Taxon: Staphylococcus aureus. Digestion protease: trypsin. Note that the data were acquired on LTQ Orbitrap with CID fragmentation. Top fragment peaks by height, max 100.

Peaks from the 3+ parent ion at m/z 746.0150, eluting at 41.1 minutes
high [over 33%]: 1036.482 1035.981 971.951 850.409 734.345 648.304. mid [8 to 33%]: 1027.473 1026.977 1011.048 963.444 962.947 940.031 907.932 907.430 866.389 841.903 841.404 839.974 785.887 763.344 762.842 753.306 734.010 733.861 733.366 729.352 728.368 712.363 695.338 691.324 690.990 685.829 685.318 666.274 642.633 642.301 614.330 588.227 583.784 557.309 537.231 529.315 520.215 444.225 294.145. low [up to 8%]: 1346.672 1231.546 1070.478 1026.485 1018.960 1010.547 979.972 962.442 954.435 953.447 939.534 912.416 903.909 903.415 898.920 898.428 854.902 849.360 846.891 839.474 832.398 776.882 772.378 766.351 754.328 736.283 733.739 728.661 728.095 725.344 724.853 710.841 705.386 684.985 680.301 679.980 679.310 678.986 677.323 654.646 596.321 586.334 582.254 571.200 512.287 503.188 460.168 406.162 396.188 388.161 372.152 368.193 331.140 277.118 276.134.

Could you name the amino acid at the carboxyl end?
Phenylalanine (F).

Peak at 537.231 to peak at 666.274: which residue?
A residue mass of 129.043, that of glutamate (E), matches the observed gap of 129.043.

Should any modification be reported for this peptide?
No.

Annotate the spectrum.
276.13 y2-H2O, 277.12 y2-NH3, 294.15 y2, 372.15 int(NEQ), 396.19 b4-NH3, 406.16 y3-NH3, 460.17 int(SENE), 537.23 y4, 582.25 b6-NH3, 583.78 b11++, 666.27 y5, 685.83 b13++, 695.34 b7-NH3, 712.36 b7, 733.37 b14-H2O++, 733.86 b14-NH3++, 736.28 y6-NH3, 753.31 y6, 754.33 y13-NH3++, 762.84 y13++, 763.34 y13++ iso1, 776.88 b15-H2O++, 785.89 b15++, 832.40 b8-NH3, 841.40 b16-H2O++, 841.90 b16-NH3++, 849.36 y7-NH3, 850.41 b16++, 854.90 y15++, 866.39 y7, 898.43 b17-H2O++, 898.92 b17-NH3++, 903.42 y16-H2O++, 903.91 y16-NH3++, 907.43 b17++, 907.93 b17++ iso1, 912.42 y16++, 962.95 b18-H2O++, 963.44 b18-NH3++, 971.95 b18++, 1026.98 b19-H2O++, 1027.47 b19-NH3++, 1035.98 b19++, 1036.48 b19++ iso1, 1070.48 y9

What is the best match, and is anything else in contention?
1) QANVDAIHPGYGFLSENEQF [near certain]